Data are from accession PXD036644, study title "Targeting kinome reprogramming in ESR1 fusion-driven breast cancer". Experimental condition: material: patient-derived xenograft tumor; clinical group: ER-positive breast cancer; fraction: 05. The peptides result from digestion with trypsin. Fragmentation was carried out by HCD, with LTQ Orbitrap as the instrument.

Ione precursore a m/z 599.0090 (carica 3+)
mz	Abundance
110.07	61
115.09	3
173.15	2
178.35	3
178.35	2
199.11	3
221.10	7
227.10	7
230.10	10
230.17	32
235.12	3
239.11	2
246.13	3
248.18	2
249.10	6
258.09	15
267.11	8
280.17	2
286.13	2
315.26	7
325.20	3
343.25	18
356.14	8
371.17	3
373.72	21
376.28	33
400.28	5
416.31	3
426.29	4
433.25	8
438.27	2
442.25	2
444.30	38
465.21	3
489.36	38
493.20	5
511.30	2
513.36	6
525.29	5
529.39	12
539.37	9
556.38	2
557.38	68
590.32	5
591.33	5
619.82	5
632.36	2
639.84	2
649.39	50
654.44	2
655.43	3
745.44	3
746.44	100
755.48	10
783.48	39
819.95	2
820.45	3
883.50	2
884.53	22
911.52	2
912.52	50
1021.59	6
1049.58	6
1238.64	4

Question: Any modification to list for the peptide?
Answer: Yes, the peptide bears a TMT 6/10/11-plex tag on the N-terminus, carbamidomethylation on C9 and a TMT 6/10/11-plex tag on K11.

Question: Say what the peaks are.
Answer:
ion	m/z
y1	376.28
y2	489.36
y3	649.39
y3++	325.20
y4	746.44
y4++	373.72
y5	883.50
y5++	442.25
y8	1238.64
y8++	619.82
b1	343.25
b2	444.30
b3	557.38
b4	654.44
b5	783.48
b6	912.52
b7	1049.58
b7++	525.29
y3-NH3	632.36
b2-H2O	426.29
b3-H2O	539.37
a1	315.26
a2	416.31
a3	529.39
a5	755.48
a6	884.53
a7	1021.59
internal PE-CO	199.11
internal PE	227.10
internal PC[Carbamidomethyl]-CO	230.10
internal HP	235.12
internal EH-CO	239.11
internal EH-H2O	249.10
internal PC[Carbamidomethyl]	258.09
internal EH	267.11
internal PEE	356.14
internal PC[Carbamidomethyl]L	371.17
internal PEEH	493.20
H immonium	110.07
cleaved tag	230.17

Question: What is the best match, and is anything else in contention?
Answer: [TMT6plex]-LTLPEEHPC[Carbamidomethyl]LK[TMT6plex] [0.99]

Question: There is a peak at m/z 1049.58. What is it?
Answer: mz=1049.58; ion=b7; description=the first 7 residues (LTLPEEH), charge 1+

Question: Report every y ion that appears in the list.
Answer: y1, y2, y3, y4, y5 and y8.

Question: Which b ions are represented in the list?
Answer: b1, b2, b3, b4, b5, b6 and b7.

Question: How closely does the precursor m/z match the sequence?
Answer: A theoretical m/z of 599.0111 puts the error at -3.5 ppm.